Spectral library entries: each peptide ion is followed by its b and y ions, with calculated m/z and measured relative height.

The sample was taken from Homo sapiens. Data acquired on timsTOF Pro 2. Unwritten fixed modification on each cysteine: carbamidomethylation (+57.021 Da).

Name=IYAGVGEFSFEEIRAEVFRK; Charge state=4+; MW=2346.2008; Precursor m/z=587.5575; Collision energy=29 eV
Mass       RA         assignment
================================
799.8961   999        b14++
509.8115   968        y8++
712.3882   968        y11++
755.9042   921        y12++
574.3328   890        y9++
829.4385   851        y13++
561.3031   663        b6
504.2816   640        b5
638.8541   601        y10++
1036.0339  562        y18++
690.3457   492        b7
922.4705   437        y15++
893.9598   203        y14++

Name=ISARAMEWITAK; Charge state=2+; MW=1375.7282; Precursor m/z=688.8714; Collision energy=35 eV
Mass       RA         assignment
================================
759.3818   999        b7
432.2816   967        y4
428.2616   838        b4
319.1976   774        y3
949.4811   774        y8
1058.5452  765        b9
499.2987   725        b5
630.3392   725        b6
1230.6300  717        b11
945.4611   508        b8
618.3610   435        y5
1159.5929  427        b10

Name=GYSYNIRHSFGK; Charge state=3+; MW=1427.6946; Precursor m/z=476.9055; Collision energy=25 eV
Mass       RA         assignment
================================
604.8122   999        y10++
561.2961   143        y9++
496.2408   140        b8++
575.2936   127        y5
366.2010   115        y6++
422.7430   108        y7++
438.2347   99         y4
479.7645   99         y8++
686.3439   84         y11++
613.2911   80         b10++
308.1241   69         b3
854.4155   62         b7
844.4788   61         y7
958.5217   44         y8
351.2027   41         y3
731.3947   25         y6

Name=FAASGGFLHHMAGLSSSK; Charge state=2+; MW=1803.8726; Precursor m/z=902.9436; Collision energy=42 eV
Mass       RA         assignment
================================
888.4363   999        b9
1054.5099  979        y10
521.2930   941        y5
321.1768   786        y3
1515.7373  786        y15
649.3515   747        y7
1314.6624  659        y12
1484.7103  640        b15
780.3920   592        y8
917.4509   534        y9
751.3774   437        b8
578.3144   427        y6
1025.4951  262        b10
1397.6783  252        b14
408.2089   233        y4
638.2933   204        b7
1428.7052  107        y14

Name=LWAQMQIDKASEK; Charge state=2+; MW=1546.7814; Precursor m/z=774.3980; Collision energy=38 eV
Mass       RA         assignment
================================
562.3195   999        y5
371.2078   880        b3
871.4495   685        b7
499.2664   636        b4
300.1707   629        b2
1114.5714  594        b9
918.4891   531        y8
630.3068   503        b5
790.4305   496        y7
1177.5881  496        y10
1248.6252  468        y11
1185.6085  426        b10
758.3654   412        b6
677.3464   405        y6
434.2245   356        y4
1049.5295  314        y9
986.4764   77         b8
1272.6405  77         b11

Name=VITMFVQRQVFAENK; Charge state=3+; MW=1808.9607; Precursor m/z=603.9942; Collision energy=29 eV
Mass       RA         assignment
================================
799.4114   999        y13++
608.3038   530        y5
683.3673   512        y11++
748.8876   457        y12++
855.9534   447        y14++
213.1598   409        b2
261.1557   340        y2
496.2696   333        y8++
609.8331   330        y10++
314.2074   315        b3
560.2989   280        y9++
835.4308   265        y7
707.3723   227        y6
390.1983   225        y3
461.2354   202        y4
975.5444   192        b8
592.3163   189        b5
1103.6030  174        b9
991.5320   114        y8
552.3051   81         b9++

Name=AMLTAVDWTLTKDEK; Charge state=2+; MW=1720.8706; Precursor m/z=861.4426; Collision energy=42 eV
Mass       RA         assignment
================================
276.1554   999        y2
417.2166   989        b4
1234.6313  939        y10
834.4567   908        y7
888.4284   797        b8
316.1689   757        b3
391.1823   747        y3
620.3250   747        y5
587.3221   737        b6
989.4761   686        b9
733.4091   656        y6
519.2773   616        y4
1020.5360  596        y8
1135.5630  585        y9
1406.7162  575        y12
702.3491   565        b7
1305.6685  474        y11
1519.8003  414        y13
1446.7297  202        b13

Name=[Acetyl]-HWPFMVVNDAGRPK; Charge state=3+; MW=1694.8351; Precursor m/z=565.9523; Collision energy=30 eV
Mass       RA         assignment
================================
610.2772   999        b4
528.3253   849        y5
757.3951   829        y7
741.3177   748        b5
264.6663   672        y5++
366.1561   618        b2
840.3862   581        b6
665.8505   568        y12++
856.4636   561        y8
758.8901   551        y13++
643.3522   535        y6
543.7899   471        y10++
457.2881   468        y4
428.7354   438        y8++
617.3240   398        y11++
379.2012   358        y7++
955.5320   334        y9
400.2667   321        y3
939.4545   200        b7
244.1656   194        y2
463.2088   177        b3
1233.6409  154        y11
420.6967   140        b6++
584.7659   140        b9++
726.8457   80         b12++
1053.4974  67         b8
1086.5724  30         y10

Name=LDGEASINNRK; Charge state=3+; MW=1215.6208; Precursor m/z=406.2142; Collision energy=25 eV
Mass       RA         assignment
================================
552.2756   999        y10++
731.4158   910        y6
401.7301   799        y7++
531.2997   710        y4
494.7621   610        y9++
644.3839   463        y5
417.2568   452        y3
466.2514   368        y8++
931.4955   363        y8
802.4530   289        y7

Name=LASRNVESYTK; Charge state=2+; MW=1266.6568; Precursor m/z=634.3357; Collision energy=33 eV
Mass       RA         assignment
================================
857.4476   999        b8
498.2558   935        y4
542.3045   815        b5
248.1605   671        y2
996.5109   671        y8
627.2985   488        y5
1020.5109  471        b9
770.4155   456        b7
1154.5801  392        y10
1083.5430  160        y9
641.3729   72         b6
1121.5586  72         b10

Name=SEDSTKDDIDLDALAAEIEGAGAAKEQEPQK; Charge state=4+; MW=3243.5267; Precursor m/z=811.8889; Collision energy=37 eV
Mass       RA         assignment
================================
792.8969   999        y15++
863.9340   907        y17++
1180.0428  700        b24++
671.8335   671        y13++
828.4154   671        y16++
667.7833   652        b12++
830.8810   647        b16++
759.8439   618        b14++
610.2699   589        b11++
1013.5080  560        y20++
703.3019   555        b13++
607.3122   545        y12++
878.3374   540        b8
1334.5594  517        b12
728.3755   468        y14++
1070.0500  449        y21++
955.9946   434        y19++
795.3625   376        b15++
553.7278   348        b10++
920.4760   348        y18++
895.4023   343        b17++
1127.5635  323        y22++
1106.4484  256        b10
501.2668   236        y4
372.2242   179        y3
1405.5966  140        b13
1219.5325  130        b11
991.4214   116        b9
1085.5586  53         y10

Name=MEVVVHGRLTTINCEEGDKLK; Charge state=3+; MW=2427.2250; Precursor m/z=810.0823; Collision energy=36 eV
Mass       RA         assignment
================================
935.9756   999        y16++
752.3760   919        b7
1035.0441  746        y18++
459.2272   691        b4
546.7531   660        y9++
1084.5782  567        y19++
261.0904   542        b2
985.5098   542        y17++
558.2956   493        b5
1149.0995  493        y20++
867.4462   450        y15++
818.4254   444        y7
560.3402   438        y5
695.3545   419        b6
1092.4990  419        y9
360.1588   345        b3
689.3828   240        y6